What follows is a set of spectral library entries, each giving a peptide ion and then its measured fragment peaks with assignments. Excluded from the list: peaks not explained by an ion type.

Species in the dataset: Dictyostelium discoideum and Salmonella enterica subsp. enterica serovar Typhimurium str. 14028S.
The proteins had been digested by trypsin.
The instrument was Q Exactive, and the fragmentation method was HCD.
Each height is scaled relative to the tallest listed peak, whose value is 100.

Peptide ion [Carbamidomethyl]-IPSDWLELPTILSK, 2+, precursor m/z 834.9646
(129.102, 14) y1-H2O
(130.086, 6) y1-NH3
(143.118, 100) a1
(147.112, 13) y1
(173.128, 5) internal LS-CO
(187.143, 4) internal TI-CO
(201.123, 6) internal LS
(215.139, 4) internal TI
(234.143, 15) y2
(300.117, 14) internal PSD
(347.228, 15) y3
(470.220, 14) b4
(486.195, 5) internal PSDW
(656.300, 6) b5
(658.412, 38) y6
(728.321, 4) internal PSDWLE
(749.905, 14) y13^2
(771.492, 21) y7
(898.420, 7) b7
(900.536, 25) y8
(1013.603, 15) y9
(1314.741, 4) y11
(1401.744, 7) y12
Confidence: probable, 90%

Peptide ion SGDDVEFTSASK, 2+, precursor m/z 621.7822
(102.055, 7) Imm-E
(117.065, 20) a2
(120.080, 8) Imm-F
(129.102, 52) y1-H2O
(130.086, 11) y1-NH3
(145.061, 41) b2
(147.112, 33) y1
(234.143, 26) y2
(260.087, 52) b3
(288.081, 8) internal GDD
(305.181, 12) y3
(357.101, 11) b4-H2O
(375.113, 51) b4
(392.211, 24) y4
(446.185, 9) a5
(474.178, 9) b5
(493.257, 30) y5
(640.330, 66) y6
(751.356, 23) y7-H2O
(769.371, 100) y7
(868.431, 37) y8
(983.452, 32) y9
(1098.482, 10) y10
Confidence: probable, 90%

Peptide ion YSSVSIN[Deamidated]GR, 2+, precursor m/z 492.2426
(136.075, 100) Imm-Y
(175.119, 16) y1
(223.107, 29) a2
(232.140, 49) y2
(233.092, 5) b2-H2O
(251.101, 17) b2
(320.124, 15) b3-H2O
(330.140, 5) y3-NH3
(347.166, 34) y3
(358.189, 16) y7-H2O^2
(460.252, 10) y4
(547.283, 42) y5
(646.344, 6) y6
(733.380, 23) y7
(820.409, 23) y8
Confidence: confident, 99%